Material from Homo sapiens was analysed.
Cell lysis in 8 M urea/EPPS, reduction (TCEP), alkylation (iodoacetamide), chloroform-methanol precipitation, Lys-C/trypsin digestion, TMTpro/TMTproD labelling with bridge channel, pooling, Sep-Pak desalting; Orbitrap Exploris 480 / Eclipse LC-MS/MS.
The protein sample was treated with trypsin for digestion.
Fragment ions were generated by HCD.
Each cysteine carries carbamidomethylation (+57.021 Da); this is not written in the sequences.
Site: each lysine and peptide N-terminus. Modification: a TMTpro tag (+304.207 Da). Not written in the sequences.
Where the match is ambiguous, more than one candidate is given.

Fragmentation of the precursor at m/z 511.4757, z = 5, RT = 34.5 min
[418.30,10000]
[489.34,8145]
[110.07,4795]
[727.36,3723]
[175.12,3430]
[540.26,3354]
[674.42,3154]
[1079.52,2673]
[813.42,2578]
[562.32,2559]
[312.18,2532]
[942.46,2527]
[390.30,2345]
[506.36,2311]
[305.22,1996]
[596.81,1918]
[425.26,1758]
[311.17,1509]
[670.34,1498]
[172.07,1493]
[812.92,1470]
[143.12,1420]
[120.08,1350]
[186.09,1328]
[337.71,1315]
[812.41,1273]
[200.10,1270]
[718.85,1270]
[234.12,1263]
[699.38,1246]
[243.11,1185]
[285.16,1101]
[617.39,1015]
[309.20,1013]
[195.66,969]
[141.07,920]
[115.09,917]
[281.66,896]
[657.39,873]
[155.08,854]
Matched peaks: 110.07 -> H immonium, 120.08 -> F immonium, 172.07 -> internal-NG, 175.12 -> y1, 186.09 -> internal-QG, 200.10 -> internal-AQ, 243.11 -> internal-ANG, 281.66 -> y4^2+, 285.16 -> internal-NGI, 305.22 -> intact tag, 312.18 -> y2, 390.30 -> a1, 418.30 -> b1, 425.26 -> y3, 489.34 -> b2, 540.26 -> y8^2+, 562.32 -> y4, 596.81 -> y9^2+, 617.39 -> b3, 657.39 -> b4-NH3, 670.34 -> y10^2+, 674.42 -> b4, 699.38 -> y5, 718.85 -> y11-NH3^2+, 727.36 -> y11^2+, 812.41 -> y13^2+, 812.92 -> y13^2+ isotope, 813.42 -> y6, 942.46 -> y7, 1079.52 -> y8
Possible identities: {"IAQGAANGINFLHENHHIHR": "high, 99%"}
PTMs: only the fixed ones
Molecular formula: C106[13C]7H174N36[15N]2O30
Precursor error: -0.5 ppm
Bond coverage: 16 of 19
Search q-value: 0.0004
Observed mass: 2552.342 Da
Order taken from the database: A5-N7, G8-I9